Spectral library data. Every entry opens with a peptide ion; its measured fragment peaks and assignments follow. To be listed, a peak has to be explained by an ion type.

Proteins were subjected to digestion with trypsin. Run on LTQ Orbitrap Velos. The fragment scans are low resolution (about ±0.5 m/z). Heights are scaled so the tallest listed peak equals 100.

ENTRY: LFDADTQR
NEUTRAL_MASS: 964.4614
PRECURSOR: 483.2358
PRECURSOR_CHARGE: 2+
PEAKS
175.08(3) (y1)
233.12(27) (a2)
261.11(23) (b2)
303.20(3) (y2)
358.21(3) (b3-H2O)
376.17(12) (b3)
377.16(3) (b3 isotope)
404.19(8) (y3)
405.26(2) (y3 isotope)
447.25(7) (b4)
473.90(58) (precursor-H2O^2+)
519.21(13) (y4)
520.22(3) (y4 isotope)
562.22(4) (b5)
590.25(18) (y5)
591.28(4) (y5 isotope)
687.26(2) (y6-H2O)
705.27(100) (y6)
706.27(28) (y6 isotope)
774.34(3) (b7-NH3)
852.33(5) (y7)
853.37(2) (y7 isotope)
Match confidence: 99%

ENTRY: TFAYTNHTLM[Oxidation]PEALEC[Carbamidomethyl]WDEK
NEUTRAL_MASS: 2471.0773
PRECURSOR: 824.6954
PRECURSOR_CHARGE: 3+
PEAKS
577.25(11) (y4)
638.95(100) (y10^2+)
712.09(38) (b12^2+ or y11^2+)
737.28(35) (y5)
747.16(32) (b13^2+)
804.08(45) (b14^2+)
866.33(39) (y6)
867.29(17) (y6 isotope)
868.53(23) (b15^2+)
979.43(25) (y7)
980.39(13) (y7 isotope)
995.59(17) (y16^2+)
1049.48(19) (b9)
1050.41(29) (y8)
1051.47(14) (y8 isotope)
1077.15(25) (y17^2+)
1112.70(61) (y18^2+)
1196.45(61) (b10)
1197.47(31) (b10 isotope)
1276.44(51) (y10)
1277.42(30) (y10 isotope)
Match confidence: 99%

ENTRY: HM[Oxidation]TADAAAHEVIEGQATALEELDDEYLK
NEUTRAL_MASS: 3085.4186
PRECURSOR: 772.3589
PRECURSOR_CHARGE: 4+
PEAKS
423.33(14) (y3)
552.33(12) (y4)
632.50(24) (b12^2+)
645.66(47) (b19^3+)
667.44(18) (y5)
688.55(36) (b20^3+)
782.35(46) (y6)
783.36(18) (y6 isotope)
789.46(23) (b15^2+)
825.07(32) (b16^2+)
895.46(29) (y7)
896.50(19) (y7 isotope)
911.08(57) (b18^2+)
981.14(100) (b27^3+)
1024.50(27) (y8)
1025.50(14) (y8 isotope)
1096.79(21) (b21^2+)
1153.45(33) (y9)
1154.55(12) (y9 isotope)
Match confidence: 99%

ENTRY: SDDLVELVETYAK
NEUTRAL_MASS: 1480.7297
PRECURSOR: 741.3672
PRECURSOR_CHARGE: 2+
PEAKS
318.17(11) (b3)
381.29(13) (y3)
431.19(16) (b4)
482.37(33) (y4)
502.36(11) (a5)
512.33(12) (b5-H2O)
530.30(39) (b5)
611.40(48) (y5)
612.38(11) (y5 isotope)
641.40(9) (b6-H2O)
659.43(19) (b6)
710.45(59) (y6)
711.48(14) (y6 isotope)
772.40(34) (b7)
773.43(12) (b7 isotope)
805.42(6) (y7-H2O)
823.57(37) (y7)
824.59(12) (y7 isotope)
853.52(10) (b8-H2O)
871.55(34) (b8)
872.57(13) (b8 isotope)
934.54(7) (y8-H2O)
952.54(100) (y8)
953.56(32) (y8 isotope)
982.64(6) (b9-H2O)
1000.47(28) (b9)
1001.52(10) (b9 isotope)
1033.64(6) (y9-H2O)
1051.59(34) (y9)
1052.59(14) (y9 isotope)
1101.58(11) (b10)
1246.59(8) (b11-H2O)
1335.60(8) (b12)
1336.72(7) (b12 isotope)
Match confidence: 99%

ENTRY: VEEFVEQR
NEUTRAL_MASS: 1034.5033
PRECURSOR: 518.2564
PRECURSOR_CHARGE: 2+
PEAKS
201.10(19) (a2)
229.10(39) (b2)
303.20(13) (y2)
358.19(21) (b3)
404.34(9) (y6^2+)
432.28(45) (y3)
433.24(8) (y3 isotope)
505.16(35) (b4)
509.46(91) (precursor-H2O^2+)
531.34(29) (y4)
532.36(7) (y4 isotope)
576.37(12) (a5)
604.38(21) (b5)
605.41(7) (b5 isotope)
678.40(43) (y5)
679.39(16) (y5 isotope)
733.42(7) (b6)
807.40(100) (y6)
808.42(42) (y6 isotope)
936.53(6) (y7)
Match confidence: 99%